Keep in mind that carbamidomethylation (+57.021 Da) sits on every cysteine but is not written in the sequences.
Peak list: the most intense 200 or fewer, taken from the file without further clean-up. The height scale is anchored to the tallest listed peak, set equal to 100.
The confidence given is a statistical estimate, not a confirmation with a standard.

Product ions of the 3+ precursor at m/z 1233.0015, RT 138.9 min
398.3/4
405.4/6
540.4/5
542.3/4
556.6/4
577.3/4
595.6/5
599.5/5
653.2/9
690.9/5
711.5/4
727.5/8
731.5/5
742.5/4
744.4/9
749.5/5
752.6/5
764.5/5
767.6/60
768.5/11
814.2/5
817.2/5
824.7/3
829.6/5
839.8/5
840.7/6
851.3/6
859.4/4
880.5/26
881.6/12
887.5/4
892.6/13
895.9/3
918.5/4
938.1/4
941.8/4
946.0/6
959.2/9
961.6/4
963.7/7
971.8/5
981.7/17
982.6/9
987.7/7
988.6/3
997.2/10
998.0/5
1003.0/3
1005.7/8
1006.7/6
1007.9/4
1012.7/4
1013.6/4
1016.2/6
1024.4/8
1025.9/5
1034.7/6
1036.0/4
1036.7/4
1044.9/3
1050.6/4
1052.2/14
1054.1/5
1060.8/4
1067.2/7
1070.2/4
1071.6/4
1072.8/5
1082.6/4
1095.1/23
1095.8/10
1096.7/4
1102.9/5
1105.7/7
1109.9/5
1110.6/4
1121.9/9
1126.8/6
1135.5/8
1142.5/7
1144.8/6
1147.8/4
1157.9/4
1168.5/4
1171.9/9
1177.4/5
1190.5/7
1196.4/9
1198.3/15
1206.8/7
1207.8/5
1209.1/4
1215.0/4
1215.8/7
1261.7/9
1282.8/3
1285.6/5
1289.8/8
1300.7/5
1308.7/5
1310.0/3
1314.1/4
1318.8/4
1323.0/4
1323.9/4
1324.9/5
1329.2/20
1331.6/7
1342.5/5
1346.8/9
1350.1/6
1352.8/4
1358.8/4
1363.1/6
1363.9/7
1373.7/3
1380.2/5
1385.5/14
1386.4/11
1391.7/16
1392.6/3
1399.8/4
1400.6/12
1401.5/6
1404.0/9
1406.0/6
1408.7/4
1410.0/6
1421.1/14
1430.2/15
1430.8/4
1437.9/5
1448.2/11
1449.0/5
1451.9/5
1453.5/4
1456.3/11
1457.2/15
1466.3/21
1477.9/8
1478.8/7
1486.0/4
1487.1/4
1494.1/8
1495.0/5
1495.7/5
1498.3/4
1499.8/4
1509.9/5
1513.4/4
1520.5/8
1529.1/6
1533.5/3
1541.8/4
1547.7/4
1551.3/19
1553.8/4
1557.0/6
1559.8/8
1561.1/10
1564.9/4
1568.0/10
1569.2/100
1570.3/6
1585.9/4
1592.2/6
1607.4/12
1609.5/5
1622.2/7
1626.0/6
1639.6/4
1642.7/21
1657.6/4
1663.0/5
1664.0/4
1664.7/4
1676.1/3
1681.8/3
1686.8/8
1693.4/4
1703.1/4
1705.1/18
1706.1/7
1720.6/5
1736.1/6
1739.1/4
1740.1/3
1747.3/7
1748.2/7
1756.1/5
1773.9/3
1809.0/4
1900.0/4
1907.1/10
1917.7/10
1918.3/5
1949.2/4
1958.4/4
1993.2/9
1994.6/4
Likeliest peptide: LNVSFPQAALGDEIK[+8.0142]IPTLNNEVMLTIPAGTQTGK[+8.0142]
Est. probability: 99%
Alternative assignments: nothing close
Modifications: a heavy SILAC label on K15 and a heavy SILAC label on K35
Elemental formula: C151[13C]12H270N38[15N]4O52S
Monoisotopic mass: 3695.9779 Da
Precursor error: +1.3 ppm
Share of listed intensity explained: 26%
Backbone bonds with an ion: 13 of 34
Protein: Chaperone protein DnaJ (dnaJ, A6QHC2)
Location: 276-310
Measured neutral mass: 3695.983 Da
Residues whose order the peaks leave open: L1-S4, P6-Q7, L10-I14, K15-I16, P17-N20, E22-L25, P28-A29, G30-K35
Fragment ions: 599.5 y6; 727.5 y14 2+; 767.6 y8; 880.5 y9; 881.6 y9 13C; 892.6 b17-H2O 2+; 981.7 y10; 982.6 y10 13C; 997.2 y19 2+; 1121.9 y21 2+; 1385.5 y26 2+; 1400.6 b26-H2O 2+; 1421.1 y27 2+; 1456.3 y28 2+; 1568.0 y15; 1569.2 y30 2+; 1642.7 y31 2+; 1705.1 b16; 1706.1 b16 13C; 1993.2 y19

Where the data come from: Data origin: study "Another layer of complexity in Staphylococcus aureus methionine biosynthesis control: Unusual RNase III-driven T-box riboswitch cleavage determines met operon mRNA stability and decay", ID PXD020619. This sample is of Staphylococcus aureus subsp. aureus str. Newman origin. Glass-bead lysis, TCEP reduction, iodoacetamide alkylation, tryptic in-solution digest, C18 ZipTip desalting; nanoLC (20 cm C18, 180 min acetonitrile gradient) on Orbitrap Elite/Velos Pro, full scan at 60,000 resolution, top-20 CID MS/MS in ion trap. Protease: trypsin. Which fragmentation method? CID. Fragments were measured at unit resolution, so match them within 0.5 m/z.